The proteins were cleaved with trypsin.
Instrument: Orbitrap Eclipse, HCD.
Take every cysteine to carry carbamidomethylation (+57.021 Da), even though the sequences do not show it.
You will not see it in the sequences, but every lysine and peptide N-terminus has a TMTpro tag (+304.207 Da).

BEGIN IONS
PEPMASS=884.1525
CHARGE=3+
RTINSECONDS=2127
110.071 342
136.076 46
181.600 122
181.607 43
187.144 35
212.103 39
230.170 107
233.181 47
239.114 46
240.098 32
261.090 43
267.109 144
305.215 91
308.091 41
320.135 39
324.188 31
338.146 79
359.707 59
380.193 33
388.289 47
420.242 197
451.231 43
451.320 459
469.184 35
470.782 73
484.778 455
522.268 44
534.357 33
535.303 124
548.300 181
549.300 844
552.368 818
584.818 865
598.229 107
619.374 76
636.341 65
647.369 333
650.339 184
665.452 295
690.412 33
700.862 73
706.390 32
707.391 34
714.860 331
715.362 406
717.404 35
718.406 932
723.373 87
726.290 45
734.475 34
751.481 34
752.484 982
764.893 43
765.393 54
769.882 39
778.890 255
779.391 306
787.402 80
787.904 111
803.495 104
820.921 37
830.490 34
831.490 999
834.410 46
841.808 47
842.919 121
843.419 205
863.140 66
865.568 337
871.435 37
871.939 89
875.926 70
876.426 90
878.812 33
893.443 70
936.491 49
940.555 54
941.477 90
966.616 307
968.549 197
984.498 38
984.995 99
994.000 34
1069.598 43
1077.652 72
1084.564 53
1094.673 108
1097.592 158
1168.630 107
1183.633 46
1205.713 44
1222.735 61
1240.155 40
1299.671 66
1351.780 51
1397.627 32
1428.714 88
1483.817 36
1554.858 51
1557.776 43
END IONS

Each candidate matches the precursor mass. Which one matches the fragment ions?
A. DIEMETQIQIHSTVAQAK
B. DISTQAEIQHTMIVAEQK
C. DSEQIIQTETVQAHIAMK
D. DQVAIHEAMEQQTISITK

Answer: D
A count of matched b and y ions gives 2 for A, 4 for B, 2 for C and 27 for D.

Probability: 99%
Interpreted peaks: 110.071 = H immonium | 239.114 = int HE-CO | 261.090 = int ME | 267.109 = int HE | 305.215 = whole tag | 320.135 = int HEA-H2O | 338.146 = int HEA | 380.193 = int IHE | 420.242 = b1 | 451.231 = int AIHE | 451.320 = y1 | 469.184 = int HEAM | 484.778 = b6 2+ | 534.357 = y2-H2O | 548.300 = b2 | 549.300 = b7 2+ | 552.368 = y2 | 584.818 = b8 2+ | 619.374 = a3 | 647.369 = b3 | 650.339 = b9 2+ | 665.452 = y3 | 690.412 = a4 | 714.860 = b10 2+ | 715.362 = b10 2+ iso1 | 718.406 = b4 | 734.475 = y4-H2O | 752.484 = y4 | 769.882 = b11-H2O 2+ | 778.890 = b11 2+ | 779.391 = b11 2+ iso1 | 803.495 = a5 | 831.490 = b5 | 834.410 = b12-NH3 2+ | 842.919 = b12 2+ | 843.419 = b12 2+ iso1 | 865.568 = y5 | 893.443 = b13 2+ | 940.555 = a6 | 941.477 = b14-NH3 2+ | 966.616 = y6 | 968.549 = b6 | 984.498 = b15-H2O 2+ | 984.995 = b15-NH3 2+ | 1069.598 = a7 | 1077.652 = y7-NH3 | 1094.673 = y7 | 1097.592 = b7 | 1168.630 = b8 | 1205.713 = y8-NH3 | 1222.735 = y8 | 1299.671 = b9 | 1351.780 = y9 | 1428.714 = b10